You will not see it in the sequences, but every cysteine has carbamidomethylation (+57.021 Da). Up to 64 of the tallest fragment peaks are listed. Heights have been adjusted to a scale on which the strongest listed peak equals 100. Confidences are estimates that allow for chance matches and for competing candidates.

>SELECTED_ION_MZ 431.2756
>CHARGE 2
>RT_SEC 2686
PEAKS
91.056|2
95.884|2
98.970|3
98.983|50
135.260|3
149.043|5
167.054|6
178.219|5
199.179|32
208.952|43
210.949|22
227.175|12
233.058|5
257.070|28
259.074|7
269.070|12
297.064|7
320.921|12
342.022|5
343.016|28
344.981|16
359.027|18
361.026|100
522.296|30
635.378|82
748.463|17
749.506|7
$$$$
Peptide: LILVFEK
Est. probability: 95%
Not ruled out: nothing close
Formula: C43H72N8O10
Calculated mass: 860.5371 Da
Backbone bonds with an ion: 3 of 6
Species: Drosophila melanogaster
Neutral mass: 860.537 Da
Assigned peaks: 522.30 (y4+) | 635.38 (y5+) | 748.46 (y6+) | 227.18 (b2+) | 199.18 (a2+)

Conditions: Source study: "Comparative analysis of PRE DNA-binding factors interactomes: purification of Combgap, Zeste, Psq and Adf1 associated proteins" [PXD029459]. Sample organism: Drosophila melanogaster. Sample details: strain: S2 cells; material: nuclear extract; extract: immunoprecipitation eluate. Digestion enzyme: trypsin. Acquisition instrument: Orbitrap Fusion Lumos.